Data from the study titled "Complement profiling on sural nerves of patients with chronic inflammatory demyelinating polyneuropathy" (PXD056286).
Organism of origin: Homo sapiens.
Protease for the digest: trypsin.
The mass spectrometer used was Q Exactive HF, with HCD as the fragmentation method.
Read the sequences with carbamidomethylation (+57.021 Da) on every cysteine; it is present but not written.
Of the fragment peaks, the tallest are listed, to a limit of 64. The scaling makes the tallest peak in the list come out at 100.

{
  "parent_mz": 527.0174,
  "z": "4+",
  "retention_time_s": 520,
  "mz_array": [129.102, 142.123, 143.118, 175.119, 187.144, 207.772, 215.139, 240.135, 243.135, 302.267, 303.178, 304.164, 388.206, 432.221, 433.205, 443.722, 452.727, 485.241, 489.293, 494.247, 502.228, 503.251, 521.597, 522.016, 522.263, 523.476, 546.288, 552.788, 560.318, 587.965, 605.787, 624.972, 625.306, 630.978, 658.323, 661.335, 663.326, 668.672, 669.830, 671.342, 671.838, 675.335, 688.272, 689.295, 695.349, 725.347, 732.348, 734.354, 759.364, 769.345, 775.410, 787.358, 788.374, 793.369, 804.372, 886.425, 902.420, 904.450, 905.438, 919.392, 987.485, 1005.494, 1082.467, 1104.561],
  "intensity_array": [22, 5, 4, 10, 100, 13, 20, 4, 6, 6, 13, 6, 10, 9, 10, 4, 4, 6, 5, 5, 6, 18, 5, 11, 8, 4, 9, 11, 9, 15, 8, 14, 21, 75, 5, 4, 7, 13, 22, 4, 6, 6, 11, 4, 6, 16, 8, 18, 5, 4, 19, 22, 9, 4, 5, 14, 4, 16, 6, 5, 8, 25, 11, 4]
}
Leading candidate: TIETRN[Deamidated]GEVVTESQKEQR (85%)
Modifications: deamidation on N6; Elemental formula: C85H145N27O35; Calculated mass: 2104.0396 Da; Precursor error: +0.4 ppm; Explained intensity: 57%; Cleavages seen: 13 of 17; Organism: Homo sapiens; Neutral mass: 2104.040 Da; Order not fixed by the main ion series: T4-N6, G7-E8, S13-Q14
Fragment ions:
175.119,y1
303.178,y2
432.221,y3
560.318,y4
775.410,y6
388.206,y6^2
904.450,y7
452.727,y7^2
1005.494,y8
503.251,y8^2
1104.561,y9
552.788,y9^2
695.349,y12^2
587.965,y15^3
630.978,y16^3
668.672,y17^3
215.139,b2
902.420,b8
671.342,y5-17
886.425,y7-18
443.722,y7-18^2
987.485,y8-18
494.247,y8-18^2
658.323,y11-17^2
187.144,a2
243.135,int(IE)
502.228,int(ETRN[Deamidated])